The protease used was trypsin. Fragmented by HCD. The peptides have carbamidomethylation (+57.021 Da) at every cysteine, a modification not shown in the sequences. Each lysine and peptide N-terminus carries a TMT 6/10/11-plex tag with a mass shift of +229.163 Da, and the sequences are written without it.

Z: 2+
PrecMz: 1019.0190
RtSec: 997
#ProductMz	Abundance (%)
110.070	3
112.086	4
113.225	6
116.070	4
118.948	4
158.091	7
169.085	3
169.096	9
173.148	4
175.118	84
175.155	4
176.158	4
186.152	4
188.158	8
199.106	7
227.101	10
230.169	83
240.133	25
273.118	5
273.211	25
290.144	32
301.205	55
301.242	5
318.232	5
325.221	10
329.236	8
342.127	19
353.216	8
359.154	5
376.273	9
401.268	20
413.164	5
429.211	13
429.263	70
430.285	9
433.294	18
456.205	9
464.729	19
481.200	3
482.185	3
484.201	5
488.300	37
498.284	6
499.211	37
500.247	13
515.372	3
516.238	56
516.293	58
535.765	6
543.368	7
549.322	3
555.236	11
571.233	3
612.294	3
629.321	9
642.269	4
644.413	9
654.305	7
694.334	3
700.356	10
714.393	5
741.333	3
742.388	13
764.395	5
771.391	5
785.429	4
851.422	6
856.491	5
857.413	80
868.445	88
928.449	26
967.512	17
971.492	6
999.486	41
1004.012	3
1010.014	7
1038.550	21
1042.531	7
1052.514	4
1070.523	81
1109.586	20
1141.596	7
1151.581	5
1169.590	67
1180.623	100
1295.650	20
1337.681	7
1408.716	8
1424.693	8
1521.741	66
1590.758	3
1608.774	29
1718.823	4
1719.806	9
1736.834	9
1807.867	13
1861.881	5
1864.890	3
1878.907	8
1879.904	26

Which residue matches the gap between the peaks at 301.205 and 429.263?
The spacing comes out at 128.058. That corresponds to glutamine (Q), residue mass 128.059.

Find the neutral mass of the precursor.
2036.023 Da, calculated as (m/z − 1.00728) × 2.

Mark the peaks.
175.118,y1
290.144,y2
516.238,y4
629.321,y5
700.356,y6
771.391,y7
868.445,y8
967.512,y9
1038.550,y10
1109.586,y11
1180.623,y12
1295.650,y13
1424.693,y14
1521.741,y15
1608.774,y16
1736.834,y17
301.205,b1
429.263,b2
516.293,b3
742.388,b5
857.413,b6
928.449,b7
999.486,b8
1070.523,b9
1169.590,b10
1337.681,b12
1408.716,b13
158.091,y1-NH3
273.118,y2-NH3
499.211,y4-NH3
612.294,y5-NH3
851.422,y8-NH3
1590.758,y16-H2O
1718.823,y17-H2O
1719.806,y17-NH3
498.284,b3-H2O
1052.514,b9-H2O
1151.581,b10-H2O
273.211,a1
401.268,a2
488.300,a3
714.393,a5
971.492,a8
1042.531,a9
1141.596,a10
1010.014,precursor-H2O^2
169.096,PA internal
199.106,PE-CO internal
227.101,PE internal
240.133,PAA internal
342.127,PED internal
353.216,PAAI internal
413.164,PEDA internal
484.201,PEDAA internal
555.236,PEDAAA internal
112.086,Imm-R-NH3
230.169,whole tag

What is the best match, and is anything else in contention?
AQSPEDAAAVPAAIPEDR
How sure: confident

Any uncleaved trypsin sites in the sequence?
Missed cleavages: none.

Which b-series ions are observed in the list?
b1, b2, b3, b5, b6, b7, b8, b9, b10, b12 and b13.

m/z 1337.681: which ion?
m/z 1337.681 is due to b12, that is, the first 12 residues (AQSPEDAAAVPA), charge 1+.

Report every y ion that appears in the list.
y1, y2, y4, y5, y6, y7, y8, y9, y10, y11, y12, y13, y14, y15, y16 and y17.